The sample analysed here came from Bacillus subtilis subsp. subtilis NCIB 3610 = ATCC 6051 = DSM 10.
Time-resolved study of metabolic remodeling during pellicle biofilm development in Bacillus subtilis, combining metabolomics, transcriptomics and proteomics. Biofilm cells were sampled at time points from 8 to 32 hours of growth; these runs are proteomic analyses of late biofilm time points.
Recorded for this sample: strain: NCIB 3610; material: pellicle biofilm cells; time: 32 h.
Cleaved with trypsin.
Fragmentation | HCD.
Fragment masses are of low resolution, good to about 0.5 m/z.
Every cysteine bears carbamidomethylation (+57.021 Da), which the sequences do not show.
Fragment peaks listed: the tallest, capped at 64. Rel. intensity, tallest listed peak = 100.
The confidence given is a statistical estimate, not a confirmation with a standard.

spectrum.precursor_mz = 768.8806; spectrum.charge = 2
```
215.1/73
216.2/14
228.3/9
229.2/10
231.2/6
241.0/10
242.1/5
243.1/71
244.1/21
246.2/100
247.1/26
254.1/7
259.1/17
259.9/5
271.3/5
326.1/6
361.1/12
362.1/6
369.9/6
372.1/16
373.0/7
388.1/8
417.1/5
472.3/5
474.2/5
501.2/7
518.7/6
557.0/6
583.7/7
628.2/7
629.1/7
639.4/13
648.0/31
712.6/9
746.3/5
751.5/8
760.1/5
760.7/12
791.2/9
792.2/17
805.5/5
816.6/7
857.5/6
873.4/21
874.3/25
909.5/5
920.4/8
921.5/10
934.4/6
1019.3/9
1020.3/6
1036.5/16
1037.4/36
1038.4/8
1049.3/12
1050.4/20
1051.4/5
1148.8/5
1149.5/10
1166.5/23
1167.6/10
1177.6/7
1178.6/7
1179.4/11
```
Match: LEEEYGGRIEDVK
Conf.: 99%
PTMs: none; Elemental formula: C66H105N17O25; Calculated mass: 1535.7468 Da; Precursor mass error: -0.1 ppm; Matched intensity: 43%; Cleavages seen: 8 of 12; From protein: ATP-dependent protease PrkA (prkA, P39134); Protein positions: 174-186; Precursor neutral mass: 1535.747 Da
Peak labels: 215.1 a2; 229.2 y2-NH3; 243.1 b2; 246.2 y2; 361.1 y3; 372.1 b3; 472.3 y4-H2O; 501.2 b4; 518.7 y9(2+); 648.0 y11(2+); 712.6 y12(2+); 873.4 y8; 934.4 b8; 1036.5 y9